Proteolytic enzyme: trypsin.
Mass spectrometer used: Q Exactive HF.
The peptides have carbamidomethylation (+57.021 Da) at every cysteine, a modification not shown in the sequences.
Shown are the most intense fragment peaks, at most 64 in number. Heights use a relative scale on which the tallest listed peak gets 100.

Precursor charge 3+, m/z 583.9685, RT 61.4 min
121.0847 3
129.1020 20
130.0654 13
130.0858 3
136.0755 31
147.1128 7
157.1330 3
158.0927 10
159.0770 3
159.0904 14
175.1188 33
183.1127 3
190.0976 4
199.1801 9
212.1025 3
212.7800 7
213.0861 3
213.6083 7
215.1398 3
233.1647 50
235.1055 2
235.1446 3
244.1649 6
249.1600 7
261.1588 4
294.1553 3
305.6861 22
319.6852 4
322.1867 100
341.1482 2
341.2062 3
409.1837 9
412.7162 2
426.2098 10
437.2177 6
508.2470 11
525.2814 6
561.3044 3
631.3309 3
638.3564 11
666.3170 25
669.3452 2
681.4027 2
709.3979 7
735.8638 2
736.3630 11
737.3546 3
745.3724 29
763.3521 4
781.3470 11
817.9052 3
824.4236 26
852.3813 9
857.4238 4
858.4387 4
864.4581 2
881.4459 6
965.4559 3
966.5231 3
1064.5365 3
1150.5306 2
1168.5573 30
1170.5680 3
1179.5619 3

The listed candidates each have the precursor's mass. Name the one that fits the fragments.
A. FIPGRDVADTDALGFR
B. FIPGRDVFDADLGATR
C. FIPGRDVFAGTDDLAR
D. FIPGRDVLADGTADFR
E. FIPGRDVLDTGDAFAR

D

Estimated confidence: 0.99
Fragment ions: 175.1188 (y1) | 322.1867 (y2) | 437.2177 (y3) | 508.2470 (y4) | 666.3170 (y6) | 781.3470 (y7) | 852.3813 (y8) | 1064.5365 (y10) | 1179.5619 (y11) | 745.3724 (y14^2) | 261.1588 (b2) | 158.0927 (y1-NH3) | 736.3630 (y14-H2O^2) | 233.1647 (a2) | 159.0770 (int(GT)) | 426.2098 (int(PGRD)) | 638.3564 (int(PGRDVL))